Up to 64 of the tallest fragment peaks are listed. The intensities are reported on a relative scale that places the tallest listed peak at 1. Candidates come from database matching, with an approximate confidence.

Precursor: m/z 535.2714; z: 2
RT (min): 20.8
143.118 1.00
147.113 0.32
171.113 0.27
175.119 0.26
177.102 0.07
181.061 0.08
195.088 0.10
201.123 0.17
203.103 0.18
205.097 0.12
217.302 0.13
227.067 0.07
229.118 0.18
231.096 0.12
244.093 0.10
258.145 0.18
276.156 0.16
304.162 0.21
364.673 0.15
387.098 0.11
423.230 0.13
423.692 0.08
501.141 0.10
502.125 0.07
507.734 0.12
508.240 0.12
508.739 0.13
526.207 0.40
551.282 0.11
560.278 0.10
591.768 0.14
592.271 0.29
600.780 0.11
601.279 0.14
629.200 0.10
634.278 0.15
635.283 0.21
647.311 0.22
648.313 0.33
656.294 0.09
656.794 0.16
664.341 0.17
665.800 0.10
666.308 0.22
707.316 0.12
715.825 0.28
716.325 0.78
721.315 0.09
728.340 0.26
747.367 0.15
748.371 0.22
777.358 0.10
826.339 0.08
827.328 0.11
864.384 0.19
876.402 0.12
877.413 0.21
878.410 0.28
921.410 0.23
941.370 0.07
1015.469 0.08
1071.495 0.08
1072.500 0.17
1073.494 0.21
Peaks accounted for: {"147.113": "y_1 +K", "276.156": "y_2 +E", "728.340": "y_6", "364.673": "y_6^2", "229.118": "b_2 +EV", "258.145": "y_2-18", "664.341": "y_6-64", "201.123": "a_2"}
Best hit: EVIPHM[Oxidation]AEK (very likely)
Elemental formula: C46H76N12O15S; Error: +0.8 ppm; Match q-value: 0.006; Source protein: UDP-glucose ceramide glucosyltransferase-like 1 (UGGT2, A0AAA9RVW3); Residues: 1277-1285; Protein's organism: Bos taurus

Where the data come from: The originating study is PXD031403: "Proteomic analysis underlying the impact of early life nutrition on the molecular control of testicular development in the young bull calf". The sample derives from Bos taurus. Holstein bull calves were fed a high or moderate plane of nutrition for the first 12 weeks of life. Testes parenchyma proteomes were compared to see how early life nutrition affects testicular development. Conditions of this sample: material: testes parenchyma. Digestion: trypsin. Peptides were fragmented with HCD and the spectra were recorded on Q Exactive.